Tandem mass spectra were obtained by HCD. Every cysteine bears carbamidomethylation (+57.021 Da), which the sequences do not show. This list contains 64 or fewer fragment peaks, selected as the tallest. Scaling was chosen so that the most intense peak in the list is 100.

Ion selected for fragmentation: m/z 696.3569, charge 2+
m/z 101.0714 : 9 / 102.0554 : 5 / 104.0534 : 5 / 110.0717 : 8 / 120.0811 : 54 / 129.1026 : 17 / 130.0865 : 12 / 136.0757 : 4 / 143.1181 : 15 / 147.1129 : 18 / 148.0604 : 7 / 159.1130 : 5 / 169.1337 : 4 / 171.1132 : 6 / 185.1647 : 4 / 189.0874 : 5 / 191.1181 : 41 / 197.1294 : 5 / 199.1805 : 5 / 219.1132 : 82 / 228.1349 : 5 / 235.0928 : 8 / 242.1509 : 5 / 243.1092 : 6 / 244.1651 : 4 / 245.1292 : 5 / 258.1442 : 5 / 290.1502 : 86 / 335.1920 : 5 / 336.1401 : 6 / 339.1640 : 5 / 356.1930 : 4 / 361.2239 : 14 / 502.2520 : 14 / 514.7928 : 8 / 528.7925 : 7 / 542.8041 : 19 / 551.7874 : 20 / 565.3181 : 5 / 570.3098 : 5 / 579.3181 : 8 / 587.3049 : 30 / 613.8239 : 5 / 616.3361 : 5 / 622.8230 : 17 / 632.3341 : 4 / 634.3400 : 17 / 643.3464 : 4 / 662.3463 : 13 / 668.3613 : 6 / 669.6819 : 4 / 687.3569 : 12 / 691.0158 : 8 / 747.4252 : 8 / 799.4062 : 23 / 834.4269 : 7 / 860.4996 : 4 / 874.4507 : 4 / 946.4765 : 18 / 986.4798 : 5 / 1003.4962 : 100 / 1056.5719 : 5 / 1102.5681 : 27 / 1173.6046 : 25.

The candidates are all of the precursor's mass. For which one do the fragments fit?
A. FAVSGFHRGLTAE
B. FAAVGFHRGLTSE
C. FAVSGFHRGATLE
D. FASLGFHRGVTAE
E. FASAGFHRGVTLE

B; FAAVGFHRGLTSE. In terms of matched b and y ions, the counts are 5 for A, 17 for B, 5 for C, 6 for D and 5 for E.

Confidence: secure
Peak annotations: y9 1003.4962 | b3 290.1502 | b2 219.1132 | immonium F 120.0811 | a2 191.1181 | y11^2+ 587.3049 | y10 1102.5681 | y11 1173.6046 | y7 799.4062 | y10^2+ 551.7874 | y8 946.4765 | int. AV-28 143.1181 | y9^2+ 502.2520 | y6 662.3463 | prec-18^2+ 687.3569 | y2 235.0928 | b11^2+ 579.3181 | immonium H 110.0717 | y1 148.0604 | b10^2+ 528.7925 | int. AV 171.1132 | y3 336.1401 | b11-18^2+ 570.3098 | b10 1056.5719 | int. TS 189.0874 | int. AVG 228.1349 | immonium E 102.0554 | int. AAV 242.1509 | b12-18^2+ 613.8239